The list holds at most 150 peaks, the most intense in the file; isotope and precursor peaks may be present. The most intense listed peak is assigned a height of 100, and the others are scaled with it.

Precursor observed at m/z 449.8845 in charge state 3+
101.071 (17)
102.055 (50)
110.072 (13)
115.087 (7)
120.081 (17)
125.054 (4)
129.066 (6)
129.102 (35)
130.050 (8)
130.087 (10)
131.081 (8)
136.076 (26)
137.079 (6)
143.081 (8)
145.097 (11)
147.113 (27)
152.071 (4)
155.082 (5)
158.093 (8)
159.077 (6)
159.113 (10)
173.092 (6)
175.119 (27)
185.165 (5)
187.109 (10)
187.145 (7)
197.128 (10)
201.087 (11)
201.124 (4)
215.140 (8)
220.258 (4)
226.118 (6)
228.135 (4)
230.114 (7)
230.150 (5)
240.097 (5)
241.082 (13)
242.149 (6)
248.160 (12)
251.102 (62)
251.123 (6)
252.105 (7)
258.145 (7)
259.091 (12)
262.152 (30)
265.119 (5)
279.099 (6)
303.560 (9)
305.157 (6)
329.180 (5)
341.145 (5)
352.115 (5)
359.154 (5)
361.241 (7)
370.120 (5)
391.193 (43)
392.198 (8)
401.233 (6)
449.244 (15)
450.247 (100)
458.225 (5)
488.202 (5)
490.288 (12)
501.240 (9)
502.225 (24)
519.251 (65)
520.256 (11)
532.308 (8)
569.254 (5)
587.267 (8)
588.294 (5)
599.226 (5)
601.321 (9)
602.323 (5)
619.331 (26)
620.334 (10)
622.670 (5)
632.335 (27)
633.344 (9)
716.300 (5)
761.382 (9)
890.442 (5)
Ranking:
  VSAAEEELQESR 99%
Molecular formula: C54H90N16O24
Share of listed intensity explained: 39%
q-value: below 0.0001
From protein: Ribosome binding protein 1 (RRBP1, F1MDC1)
Location: 1309-1320
Species: Bos taurus
Neutral mass: 1346.632 Da
Residues whose order the peaks leave open: V1-S2
Labelled peaks: y(1) = 175.119, y(2) = 262.152, y(3) = 391.193, y(4) = 519.251, y(5) = 632.335, y(6) = 761.382, b(2) = 187.109, b(3) = 258.145, b(4) = 329.180, b(5) = 458.225, b(6) = 587.267, y(1)-NH3 = 158.093, y(4)-H2O = 501.240, y(4)-NH3 = 502.225, y(4)-H2O++ = 251.123, b(6)-H2O = 569.254, a(2) = 159.113, a(3) = 230.150, int(SAA) = 230.114, int(SAAE) = 359.154, imm Q = 101.071, imm E = 102.055, y(3) 13C = 392.198, y(4) 13C = 520.256, y(5) 13C = 633.344

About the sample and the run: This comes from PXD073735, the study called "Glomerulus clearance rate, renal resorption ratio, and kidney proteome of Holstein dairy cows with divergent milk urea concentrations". The sample was sourced from Bos taurus. Digestion of the proteins employed trypsin. Acquisition instrument: Q Exactive HF.